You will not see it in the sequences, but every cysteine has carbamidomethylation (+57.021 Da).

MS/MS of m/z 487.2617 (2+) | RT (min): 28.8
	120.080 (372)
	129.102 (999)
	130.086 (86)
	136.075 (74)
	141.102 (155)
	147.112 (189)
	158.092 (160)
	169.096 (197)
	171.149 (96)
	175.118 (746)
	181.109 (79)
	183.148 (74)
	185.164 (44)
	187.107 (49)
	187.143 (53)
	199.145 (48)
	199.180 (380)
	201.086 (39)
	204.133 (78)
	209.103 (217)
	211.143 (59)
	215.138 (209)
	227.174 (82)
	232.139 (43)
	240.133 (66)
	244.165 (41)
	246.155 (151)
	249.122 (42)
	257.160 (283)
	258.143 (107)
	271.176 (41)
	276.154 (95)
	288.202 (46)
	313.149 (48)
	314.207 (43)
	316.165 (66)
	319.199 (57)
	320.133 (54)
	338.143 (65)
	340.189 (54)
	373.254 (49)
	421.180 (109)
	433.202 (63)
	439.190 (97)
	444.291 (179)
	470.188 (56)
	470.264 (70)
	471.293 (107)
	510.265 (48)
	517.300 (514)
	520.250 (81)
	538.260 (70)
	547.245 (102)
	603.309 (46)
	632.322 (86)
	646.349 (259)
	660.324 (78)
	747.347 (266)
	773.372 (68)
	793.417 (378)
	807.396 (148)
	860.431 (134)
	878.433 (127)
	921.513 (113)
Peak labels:
| m/z | ion |
|---|---|
| 147.112 | y1 |
| 319.199 | y3 |
| 517.300 | y5 |
| 632.322 | y6 |
| 747.347 | y7 |
| 860.431 | y8 |
| 227.174 | b2 |
| 129.102 | y1-H2O |
| 130.086 | y1-NH3 |
| 199.180 | a2 |
| 314.207 | a3 |
Candidates: {"LLDDPTTAK": "tentative", "LIDDQIEK": "tentative"}
Different peptides fit this precursor.
Neutral mass: 972.509 Da

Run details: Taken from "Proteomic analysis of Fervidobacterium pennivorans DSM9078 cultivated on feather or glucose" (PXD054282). The biological source of the sample is Fervidobacterium pennivorans DSM 9078. The sample: strain: DSM 9078; genome: CP003260. Enzyme used for proteolysis: trypsin. MS/MS acquired on Orbitrap Exploris 480.